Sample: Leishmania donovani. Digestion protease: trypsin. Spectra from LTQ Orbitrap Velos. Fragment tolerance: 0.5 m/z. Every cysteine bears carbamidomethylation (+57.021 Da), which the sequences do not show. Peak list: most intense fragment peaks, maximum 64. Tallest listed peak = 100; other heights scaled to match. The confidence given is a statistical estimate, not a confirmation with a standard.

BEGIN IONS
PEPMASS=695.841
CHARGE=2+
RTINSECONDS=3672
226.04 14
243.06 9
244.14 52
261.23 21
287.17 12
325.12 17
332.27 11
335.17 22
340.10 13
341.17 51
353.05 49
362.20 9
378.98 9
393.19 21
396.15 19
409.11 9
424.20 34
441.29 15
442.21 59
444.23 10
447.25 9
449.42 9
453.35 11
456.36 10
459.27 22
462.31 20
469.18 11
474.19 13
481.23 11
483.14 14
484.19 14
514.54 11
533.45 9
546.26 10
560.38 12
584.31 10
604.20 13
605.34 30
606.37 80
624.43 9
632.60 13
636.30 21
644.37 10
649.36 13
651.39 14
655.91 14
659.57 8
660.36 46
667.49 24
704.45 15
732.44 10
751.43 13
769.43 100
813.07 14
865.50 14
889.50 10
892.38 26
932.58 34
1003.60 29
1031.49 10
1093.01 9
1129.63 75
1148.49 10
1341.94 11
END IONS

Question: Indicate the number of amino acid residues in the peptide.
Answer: 12 residues.

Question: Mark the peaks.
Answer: 606.37 y5; 769.43 y6 +Y; 932.58 y7 +Y; 1003.60 y8 +A; 751.43 y6-H2O; 226.04 b2-H2O; 442.21 b5-NH3; 604.20 b6-H2O; 605.34 b6-NH3; 244.14 b2 or y2; 441.29 y4-H2O or b5-H2O; 459.27 b5 or y4; 1129.63 b10-H2O or y10-H2O

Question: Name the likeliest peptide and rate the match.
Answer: QDGSAYYFSKPK 99%

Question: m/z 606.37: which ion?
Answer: Peak m/z 606.37 -> y5: the last 5 residues (FSKPK), charge 1+.

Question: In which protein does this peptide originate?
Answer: Nascent polypeptide-associated complex subunit beta (CGC20_28025, A0A3S7XBD2), residues 63 to 74.

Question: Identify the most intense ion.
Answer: m/z 769.43: y6, the last 6 residues (YFSKPK), charge 1+.

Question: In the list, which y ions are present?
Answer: y5, y6, y7 and y8.